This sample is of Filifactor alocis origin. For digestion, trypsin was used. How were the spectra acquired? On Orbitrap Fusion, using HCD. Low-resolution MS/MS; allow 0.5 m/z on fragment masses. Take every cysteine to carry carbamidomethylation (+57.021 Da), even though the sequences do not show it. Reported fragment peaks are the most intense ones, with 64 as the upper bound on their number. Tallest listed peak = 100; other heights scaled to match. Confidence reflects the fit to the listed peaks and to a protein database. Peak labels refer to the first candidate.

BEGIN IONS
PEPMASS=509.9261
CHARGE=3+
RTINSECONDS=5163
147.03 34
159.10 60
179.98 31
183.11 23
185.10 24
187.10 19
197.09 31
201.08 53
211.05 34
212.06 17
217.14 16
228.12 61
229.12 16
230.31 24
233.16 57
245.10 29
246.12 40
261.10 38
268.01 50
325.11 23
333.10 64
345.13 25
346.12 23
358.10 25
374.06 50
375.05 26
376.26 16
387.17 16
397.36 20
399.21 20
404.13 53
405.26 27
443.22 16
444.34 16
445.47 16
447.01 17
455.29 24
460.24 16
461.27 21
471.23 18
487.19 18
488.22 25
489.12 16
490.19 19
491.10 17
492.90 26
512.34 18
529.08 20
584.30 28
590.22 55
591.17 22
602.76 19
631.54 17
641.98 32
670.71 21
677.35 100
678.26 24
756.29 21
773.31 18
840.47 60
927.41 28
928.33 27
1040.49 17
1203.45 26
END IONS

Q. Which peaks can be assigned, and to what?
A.
y(1) 147.03
y(2) 333.10
y(3) 404.13
y(4) 590.22
y(5) 677.35
y(6) 840.47
y(7) 927.41
y(8) 1040.49
y(9) 1203.45
y(9)^2 602.76
b(2) 228.12
b(3) 325.11
b(4) 488.22
b(6)^2 345.13
y(3)-NH3 387.17
y(7)-H2O^2 455.29
b(2)-NH3 211.05
b(4)-NH3 471.23
b(5)-NH3 584.30
Imm-W 159.10
y(4) isotope 591.17
y(5) isotope 678.26

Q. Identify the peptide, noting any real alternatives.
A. INPYLSYSWAWK
Confidence: almost certain
Other candidates: -